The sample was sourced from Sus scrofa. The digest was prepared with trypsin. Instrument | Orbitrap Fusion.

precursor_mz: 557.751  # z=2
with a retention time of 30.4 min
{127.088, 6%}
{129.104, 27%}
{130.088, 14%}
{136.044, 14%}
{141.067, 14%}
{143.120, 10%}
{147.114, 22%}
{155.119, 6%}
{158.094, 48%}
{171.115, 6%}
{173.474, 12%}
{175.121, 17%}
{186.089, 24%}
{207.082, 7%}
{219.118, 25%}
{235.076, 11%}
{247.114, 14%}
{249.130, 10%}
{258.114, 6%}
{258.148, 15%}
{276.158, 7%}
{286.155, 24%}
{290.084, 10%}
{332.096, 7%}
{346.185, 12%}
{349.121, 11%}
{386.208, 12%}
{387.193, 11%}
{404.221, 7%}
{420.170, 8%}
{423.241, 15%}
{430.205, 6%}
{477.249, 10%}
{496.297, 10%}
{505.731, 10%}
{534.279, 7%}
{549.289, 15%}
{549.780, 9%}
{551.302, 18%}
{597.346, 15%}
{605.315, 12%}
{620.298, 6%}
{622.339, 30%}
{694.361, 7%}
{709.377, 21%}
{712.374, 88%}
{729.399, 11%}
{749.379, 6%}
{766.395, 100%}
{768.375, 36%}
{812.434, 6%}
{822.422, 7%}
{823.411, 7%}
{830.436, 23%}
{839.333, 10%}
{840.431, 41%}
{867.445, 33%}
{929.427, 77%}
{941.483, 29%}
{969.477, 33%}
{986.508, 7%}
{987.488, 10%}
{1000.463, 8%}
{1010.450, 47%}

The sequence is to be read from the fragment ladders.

Precursor m/z = 557.751, charge = 2+, neutral mass = 1113.487 Da.

y ions, from the C-terminus, starting at water plus a proton (19.018):
y1 175.121: +156.103 = R
y3 423.241: +248.120 = a gap consistent with F + T
y4 551.302: +128.061 = Q
y5 622.339: +71.037 = A
y6 709.377: +87.038 = S
y7 766.395: +57.018 = G
y8 929.427: +163.032 = M(+31.99)
y9 1000.463: +71.036 = A
How far from the last y ion to MH+? 114.03 = N

Stepping through the b ions from the N-terminus, beginning from a proton (1.007):
b2 186.089: +185.082 = a gap consistent with A + N, or G + Q
b3 349.121: +163.032 = M(+31.99)

From these steps alone: NAM[Dioxidation]GSAQ(248.120 Da)R.

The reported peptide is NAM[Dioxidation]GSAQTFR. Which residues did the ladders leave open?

248.120 Da is TF, whose residues add up to 248.116.
The whole peptide comes to 1113.487 Da, against 1113.487 measured.

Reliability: 90%
Fragment ions:
158.09	a2
175.12	y1
186.09	b2
332.10	b3-17
346.19	y6-18^2
349.12	b3
423.24	y3
534.28	y4-17
551.30	y4
605.32	y5-17
622.34	y5
709.38	y6
766.40	y7
929.43	y8
1000.46	y9